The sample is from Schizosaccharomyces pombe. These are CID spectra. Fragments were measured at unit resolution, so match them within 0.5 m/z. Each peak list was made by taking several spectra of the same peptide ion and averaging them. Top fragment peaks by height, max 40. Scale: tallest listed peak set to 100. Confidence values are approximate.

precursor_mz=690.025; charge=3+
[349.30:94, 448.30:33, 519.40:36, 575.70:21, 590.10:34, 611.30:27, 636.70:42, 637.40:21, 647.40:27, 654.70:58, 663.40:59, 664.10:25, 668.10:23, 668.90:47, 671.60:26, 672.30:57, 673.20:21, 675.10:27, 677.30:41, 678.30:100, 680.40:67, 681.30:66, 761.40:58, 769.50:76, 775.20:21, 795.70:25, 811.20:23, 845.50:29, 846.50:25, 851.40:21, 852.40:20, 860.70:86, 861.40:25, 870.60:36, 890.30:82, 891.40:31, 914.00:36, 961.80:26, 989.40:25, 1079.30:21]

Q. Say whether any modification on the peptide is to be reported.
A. No modifications to list.

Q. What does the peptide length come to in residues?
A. It contains 18 residues.

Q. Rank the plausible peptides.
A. IKYPDDISFVENQAVTTK, 99%

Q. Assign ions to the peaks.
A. 349.30 y(3) | 448.30 y(4) | 519.40 y(5) | 590.10 b(10)^2 | 647.40 y(6) | 654.70 b(11)^2 | 668.90 y(12)^2 | 761.40 y(7) | 811.20 b(14)^2 | 845.50 b(7) | 851.40 b(15)-18^2 | 860.70 b(15)^2 | 914.00 y(16)^2 | 961.80 b(17)^2

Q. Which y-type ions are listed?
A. y3, y4, y5, y6, y7, y12 and y16.